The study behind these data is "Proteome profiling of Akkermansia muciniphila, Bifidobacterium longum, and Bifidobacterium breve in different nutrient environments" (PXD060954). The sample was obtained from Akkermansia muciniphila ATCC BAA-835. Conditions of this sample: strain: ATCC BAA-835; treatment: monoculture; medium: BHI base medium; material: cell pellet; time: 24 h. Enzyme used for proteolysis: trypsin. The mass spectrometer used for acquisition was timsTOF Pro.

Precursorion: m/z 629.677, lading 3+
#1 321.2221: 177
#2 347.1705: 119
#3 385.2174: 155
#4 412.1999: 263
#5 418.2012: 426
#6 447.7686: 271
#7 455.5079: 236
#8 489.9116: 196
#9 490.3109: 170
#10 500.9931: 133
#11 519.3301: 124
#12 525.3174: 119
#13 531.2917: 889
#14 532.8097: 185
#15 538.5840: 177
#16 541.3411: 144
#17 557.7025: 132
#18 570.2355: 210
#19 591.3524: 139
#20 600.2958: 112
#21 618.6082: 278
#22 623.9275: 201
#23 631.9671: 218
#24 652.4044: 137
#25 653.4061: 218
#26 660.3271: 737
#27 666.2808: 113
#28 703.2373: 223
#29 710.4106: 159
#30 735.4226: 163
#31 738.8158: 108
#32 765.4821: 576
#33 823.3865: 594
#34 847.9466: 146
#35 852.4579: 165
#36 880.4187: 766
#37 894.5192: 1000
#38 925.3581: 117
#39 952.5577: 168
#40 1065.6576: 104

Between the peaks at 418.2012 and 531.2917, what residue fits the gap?
The gap equals 113.0905 and corresponds to leucine or isoleucine (L/I), which has a residue mass of 113.0841.

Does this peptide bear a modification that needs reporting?
Nope.

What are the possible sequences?
LAKPELLEIGYEIAGDR [99%]

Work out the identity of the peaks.
347.1705 = y3, 418.2012 = y4, 531.2917 = y5, 660.3271 = y6, 823.3865 = y7, 412.1999 = y7^2, 880.4187 = y8, 652.4044 = b6, 765.4821 = b7, 894.5192 = b8, 447.7686 = b8^2, 735.4226 = b13^2, 847.9466 = b16-18^2